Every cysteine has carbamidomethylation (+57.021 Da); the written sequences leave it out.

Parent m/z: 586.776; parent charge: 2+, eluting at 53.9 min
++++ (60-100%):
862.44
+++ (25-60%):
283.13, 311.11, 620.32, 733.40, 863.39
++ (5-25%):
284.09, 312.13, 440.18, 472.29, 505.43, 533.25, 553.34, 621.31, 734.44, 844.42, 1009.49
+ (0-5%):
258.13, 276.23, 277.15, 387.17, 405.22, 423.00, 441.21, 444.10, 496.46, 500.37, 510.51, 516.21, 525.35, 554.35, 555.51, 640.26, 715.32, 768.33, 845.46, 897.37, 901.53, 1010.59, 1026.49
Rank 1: YFELSQEEK, confident, 99%
Calculated monoisotopic mass: 1171.5397 Da
Cleavages seen: 8 of 8
Protein: P110 membrane protein (p110, Q600G1)
Location: 812-820
Interpreted peaks: 276.23 [y2] | 283.13 [a2] | 311.11 [b2] | 387.17 [y3-H2O] | 405.22 [y3] | 440.18 [b3] | 441.21 [b3 iso1] | 505.43 [y8^2] | 516.21 [y4-NH3] | 525.35 [a4] | 533.25 [y4] | 553.34 [b4] | 554.35 [b4 iso1] | 620.32 [y5] | 621.31 [y5 iso1] | 640.26 [b5] | 715.32 [y6-H2O] | 733.40 [y6] | 734.44 [y6 iso1] | 768.33 [b6] | 844.42 [y7-H2O] | 862.44 [y7] | 863.39 [y7 iso1] | 897.37 [b7] | 1026.49 [b8]

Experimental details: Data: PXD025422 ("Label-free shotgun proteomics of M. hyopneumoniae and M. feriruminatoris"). Species in the dataset: Mesomycoplasma hyopneumoniae 232 and Mycoplasma feriruminatoris. Washed cell pellets lysed in urea or SDS (FASP) buffer, reduced, alkylated, digested with Lys-C then trypsin, C18 desalted; nanoLC C18 120 min gradient on LTQ-Orbitrap Velos Pro, positive DDA top-20 CID. Sample details: strain: 232; material: cells; medium: Hayflick medium without glucose with 0.5% sodium pyruvate; time: 48 h growth. The proteins had been digested by trypsin. The mass spectrometer used was LTQ Orbitrap Velos, with CID as the fragmentation method. Fragments were measured at unit resolution, so match them within 0.5 m/z.